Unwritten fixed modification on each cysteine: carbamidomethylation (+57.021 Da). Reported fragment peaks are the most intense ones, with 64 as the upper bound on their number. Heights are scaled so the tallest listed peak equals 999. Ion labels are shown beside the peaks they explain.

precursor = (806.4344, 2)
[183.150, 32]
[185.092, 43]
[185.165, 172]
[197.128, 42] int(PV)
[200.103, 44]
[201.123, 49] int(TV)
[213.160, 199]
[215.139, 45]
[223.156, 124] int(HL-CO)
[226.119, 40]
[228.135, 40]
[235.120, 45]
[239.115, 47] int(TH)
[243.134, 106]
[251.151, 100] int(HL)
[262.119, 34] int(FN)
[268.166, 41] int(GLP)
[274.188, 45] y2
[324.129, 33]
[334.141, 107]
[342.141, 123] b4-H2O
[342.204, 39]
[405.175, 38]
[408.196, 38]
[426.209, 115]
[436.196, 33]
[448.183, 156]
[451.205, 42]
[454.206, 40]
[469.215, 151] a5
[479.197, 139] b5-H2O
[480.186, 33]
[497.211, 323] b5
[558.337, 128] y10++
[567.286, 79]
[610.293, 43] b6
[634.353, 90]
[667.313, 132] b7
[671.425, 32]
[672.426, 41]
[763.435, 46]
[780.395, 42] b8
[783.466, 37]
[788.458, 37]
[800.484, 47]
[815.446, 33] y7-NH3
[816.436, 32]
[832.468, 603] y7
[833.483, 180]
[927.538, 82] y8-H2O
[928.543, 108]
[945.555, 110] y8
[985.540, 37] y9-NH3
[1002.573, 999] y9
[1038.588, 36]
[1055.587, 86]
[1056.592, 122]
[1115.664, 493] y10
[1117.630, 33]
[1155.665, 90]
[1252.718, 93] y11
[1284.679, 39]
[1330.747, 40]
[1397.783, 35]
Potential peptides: {"[Carbamyl]-GGTTHLGLPVFNTVR": "very low"}

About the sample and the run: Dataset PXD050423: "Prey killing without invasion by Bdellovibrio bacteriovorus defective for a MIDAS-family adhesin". Experimental condition: organism: Escherichia coli prey with Bdellovibrio bacteriovorus predator; strain: B. bacteriovorus HD100 Δbd0875 on E. coli S17-1; material: empty bdelloplasts enriched by Percoll gradient; genotype: predator deletion of bd0875 (MIDAS adhesin). The protease used was trypsin. MS/MS on Q Exactive, fragmentation by HCD.